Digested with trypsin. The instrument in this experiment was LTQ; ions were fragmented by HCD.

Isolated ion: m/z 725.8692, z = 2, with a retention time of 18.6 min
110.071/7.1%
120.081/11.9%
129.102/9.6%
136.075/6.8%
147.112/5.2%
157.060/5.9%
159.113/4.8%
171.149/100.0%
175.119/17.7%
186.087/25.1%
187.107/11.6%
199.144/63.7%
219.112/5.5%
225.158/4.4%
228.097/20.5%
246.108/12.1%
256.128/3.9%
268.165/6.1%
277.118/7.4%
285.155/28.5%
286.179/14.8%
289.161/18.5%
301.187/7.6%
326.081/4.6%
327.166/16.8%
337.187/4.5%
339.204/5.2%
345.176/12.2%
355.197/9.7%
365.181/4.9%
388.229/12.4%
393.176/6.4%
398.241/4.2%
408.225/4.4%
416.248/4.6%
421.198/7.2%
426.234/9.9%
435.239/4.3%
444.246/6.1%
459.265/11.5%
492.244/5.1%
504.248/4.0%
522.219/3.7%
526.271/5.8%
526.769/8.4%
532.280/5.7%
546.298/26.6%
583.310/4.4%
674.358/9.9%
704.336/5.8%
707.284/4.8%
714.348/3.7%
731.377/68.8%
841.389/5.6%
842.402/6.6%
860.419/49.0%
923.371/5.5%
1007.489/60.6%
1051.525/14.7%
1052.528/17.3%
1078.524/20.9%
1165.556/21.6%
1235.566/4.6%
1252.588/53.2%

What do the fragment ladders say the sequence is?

Precursor m/z = 725.8692, charge = 2+, neutral mass = 1449.724 Da.

The y ladder begins at 19.018 (water plus a proton) and is read from the C-terminus:
y1 175.119: +156.101 = R
y2 289.161: +114.042 = N
y3 388.229: +99.068 = V
y4 459.265: +71.036 = A
y5 546.298: +87.033 = S
y6 674.358: +128.060 = Q
y7 731.377: +57.019 = G
y8 860.419: +129.042 = E
y9 1007.489: +147.070 = F
y10 1078.524: +71.035 = A
y11 1165.556: +87.032 = S
y12 1252.588: +87.032 = S
The gap from the last y ion to the whole peptide (MH+) is 198.14, which corresponds to a gap consistent with V + V

b series, N-terminal end first, starting from the mass of a proton (1.007):
b2 199.144: +198.137 = a gap consistent with V + V
b3 286.179: +87.035 = S
b5 444.246: +158.067 = possibly A + S, or G + T

So far the sequence reads {198.137}SSAFEGQSAVNR, with masses in place of the unread parts.

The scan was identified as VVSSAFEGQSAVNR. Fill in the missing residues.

The gap of 198.137 is VV, calculated 198.137.
Total: 1449.721 Da calculated, 1449.724 Da from the precursor.

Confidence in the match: 0.99
Labelled peaks: 120.081 = Imm-F, 159.113 = int. VS-CO, 171.149 = a2, 175.119 = y1, 186.087 = int. GQ, 187.107 = int. VS, 199.144 = b2, 219.112 = int. AF, 228.097 = int. SSA-H2O, 246.108 = int. SSA, 268.165 = b3-H2O, 277.118 = int. FE, 285.155 = int. AVN, 286.179 = b3, 289.161 = y2, 345.176 = int. VSSA, 355.197 = b4-H2O, 388.229 = y3, 393.176 = int. SSAF, 416.248 = a5, 426.234 = b5-H2O, 444.246 = b5, 459.265 = y4, 504.248 = y9++, 546.298 = y5, 674.358 = y6, 714.348 = y7-NH3, 731.377 = y7, 842.402 = y8-H2O, 860.419 = y8, 1007.489 = y9, 1078.524 = y10, 1165.556 = y11, 1235.566 = y12-NH3, 1252.588 = y12